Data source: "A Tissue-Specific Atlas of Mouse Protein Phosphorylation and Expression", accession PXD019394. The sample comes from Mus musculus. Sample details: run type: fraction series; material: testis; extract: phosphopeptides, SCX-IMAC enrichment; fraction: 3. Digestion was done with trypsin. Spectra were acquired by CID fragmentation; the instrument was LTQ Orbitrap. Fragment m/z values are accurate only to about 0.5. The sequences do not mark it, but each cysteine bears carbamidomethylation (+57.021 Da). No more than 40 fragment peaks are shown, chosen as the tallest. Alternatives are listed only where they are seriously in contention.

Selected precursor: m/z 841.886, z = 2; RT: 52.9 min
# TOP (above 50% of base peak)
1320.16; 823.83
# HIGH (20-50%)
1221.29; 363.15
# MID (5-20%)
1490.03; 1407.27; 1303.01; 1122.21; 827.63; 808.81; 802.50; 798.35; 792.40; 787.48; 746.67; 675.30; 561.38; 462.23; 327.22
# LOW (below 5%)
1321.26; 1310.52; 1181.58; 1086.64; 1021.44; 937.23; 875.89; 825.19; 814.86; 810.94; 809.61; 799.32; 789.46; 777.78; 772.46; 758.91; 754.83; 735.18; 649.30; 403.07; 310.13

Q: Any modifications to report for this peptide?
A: Yes. Present: carbamylation on the N-terminus.

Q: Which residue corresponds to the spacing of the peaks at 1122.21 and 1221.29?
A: gap=99.08; residue=valine (V); residue mass=99.07

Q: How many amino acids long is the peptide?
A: It has 14 residues.

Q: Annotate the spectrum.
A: y3 (363.15) | y4 (462.23) | y5 (561.38) | y6 (675.30) | y7 (789.46) | y9 (1021.44) | y10 (1181.58) | y11 (1310.52) | y13++ (754.83) | b9 (1122.21) | b10 (1221.29) | b11 (1320.16) | y7-NH3 (772.46) | a6 (735.18) | b11 M+1 (1321.26)

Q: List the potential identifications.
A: [Carbamyl]-MVVECTMNNVVSTR
How sure: fairly high

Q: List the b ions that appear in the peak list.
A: b9, b10 and b11.

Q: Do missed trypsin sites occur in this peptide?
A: Missed cleavages: none.

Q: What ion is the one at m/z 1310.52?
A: m/z 1310.52, ion y11, the last 11 residues (ECTMNNVVSTR), charge 1+.